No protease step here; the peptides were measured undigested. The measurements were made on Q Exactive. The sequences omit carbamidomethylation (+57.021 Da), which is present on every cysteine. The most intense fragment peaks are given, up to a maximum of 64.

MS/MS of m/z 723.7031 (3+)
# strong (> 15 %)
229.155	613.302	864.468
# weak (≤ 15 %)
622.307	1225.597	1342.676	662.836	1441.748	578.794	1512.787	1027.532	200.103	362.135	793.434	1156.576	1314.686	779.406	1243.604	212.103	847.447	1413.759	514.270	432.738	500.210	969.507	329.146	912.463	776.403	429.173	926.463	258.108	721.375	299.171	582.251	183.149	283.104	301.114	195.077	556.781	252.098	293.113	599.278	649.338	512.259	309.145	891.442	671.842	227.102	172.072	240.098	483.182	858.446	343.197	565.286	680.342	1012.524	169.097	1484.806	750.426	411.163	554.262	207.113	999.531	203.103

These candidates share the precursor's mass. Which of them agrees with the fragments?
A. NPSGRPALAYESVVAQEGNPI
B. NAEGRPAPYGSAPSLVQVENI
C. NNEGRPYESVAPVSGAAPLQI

Best fit: A

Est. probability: 99%
What each peak is: 169.10 internal-PA, 172.07 internal-GN, 195.08 b2-NH3, 200.10 internal-AQ, 212.10 b2, 229.16 y2, 240.10 internal-QE-H2O, 258.11 internal-QE, 283.10 internal-EGN-H2O, 293.11 internal-YE, 299.17 internal-VAQ, 301.11 internal-EGN, 329.15 internal-AQE, 343.20 y3, 429.17 internal-QEGN, 432.74 b9²⁺, 512.26 b5, 514.27 b10²⁺, 578.79 b11²⁺, 613.30 b12-H2O²⁺, 622.31 b12²⁺, 662.84 b13-H2O²⁺, 671.84 b13²⁺, 680.34 b7, 721.38 b14²⁺, 776.40 b8-NH3, 793.43 b8, 847.45 b9-NH3, 864.47 b9, 999.53 a10, 1027.53 b10, 1156.58 b11, 1225.60 b12-H2O, 1243.60 b12, 1314.69 a13, 1342.68 b13, 1413.76 a14, 1441.75 b14, 1512.79 b15